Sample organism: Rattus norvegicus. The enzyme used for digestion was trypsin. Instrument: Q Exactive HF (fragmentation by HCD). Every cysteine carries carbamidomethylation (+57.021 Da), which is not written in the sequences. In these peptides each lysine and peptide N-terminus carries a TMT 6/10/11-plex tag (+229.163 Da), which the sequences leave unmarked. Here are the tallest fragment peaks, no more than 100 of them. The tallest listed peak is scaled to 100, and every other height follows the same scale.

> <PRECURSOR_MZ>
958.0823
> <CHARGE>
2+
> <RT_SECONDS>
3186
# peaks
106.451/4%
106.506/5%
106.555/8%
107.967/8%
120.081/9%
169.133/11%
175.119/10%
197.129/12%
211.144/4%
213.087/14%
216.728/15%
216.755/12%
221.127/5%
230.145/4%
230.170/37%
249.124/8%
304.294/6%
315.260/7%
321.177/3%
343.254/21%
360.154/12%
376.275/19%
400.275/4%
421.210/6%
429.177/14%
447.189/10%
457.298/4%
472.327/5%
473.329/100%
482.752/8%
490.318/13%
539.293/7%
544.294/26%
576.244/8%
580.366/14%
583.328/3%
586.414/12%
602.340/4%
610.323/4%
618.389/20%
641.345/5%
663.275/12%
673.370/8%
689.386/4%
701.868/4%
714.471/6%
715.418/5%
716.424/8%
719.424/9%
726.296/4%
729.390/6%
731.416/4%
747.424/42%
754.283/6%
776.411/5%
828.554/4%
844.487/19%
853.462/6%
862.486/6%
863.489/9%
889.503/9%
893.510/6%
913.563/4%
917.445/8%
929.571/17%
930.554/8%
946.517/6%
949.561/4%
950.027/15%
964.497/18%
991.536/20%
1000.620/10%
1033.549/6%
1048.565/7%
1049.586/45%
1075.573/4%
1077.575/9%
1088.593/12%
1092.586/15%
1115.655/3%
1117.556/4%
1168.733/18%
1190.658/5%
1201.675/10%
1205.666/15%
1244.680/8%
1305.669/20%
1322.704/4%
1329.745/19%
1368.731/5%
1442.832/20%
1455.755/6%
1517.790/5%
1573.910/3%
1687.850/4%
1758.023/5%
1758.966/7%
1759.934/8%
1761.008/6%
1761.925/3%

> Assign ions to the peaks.
ion	m/z
y1 +K	376.275
y2 +P	473.329
y3 +I	586.414
y4 +Q	714.471
y8	1168.733
b1 +L	343.254
b2 +F	490.318
b3 +Q	618.389
b4 +E	747.424
b5 +P	844.487
b7 +LM	1088.593
b8 +L	1201.675
b9 +Q	1329.745
b10 +I	1442.832
a1	315.260
a4	719.424
parent-17^2+	949.561
internal PLMLQ	583.328
imm. F	120.081
cleaved tag	230.170

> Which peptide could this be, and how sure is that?
LFQEPLMLQIPK
Match probability: 0.99
Not ruled out: none found
Probably mixed in: GLGTDEDSILNLLTAR/2 at m/z 959.03, with y1 175.119, b2 400.275, b3 457.298, b5 673.370, b7 917.445, y9 1000.620, b9 1117.556, y11 1244.680, y14 1517.790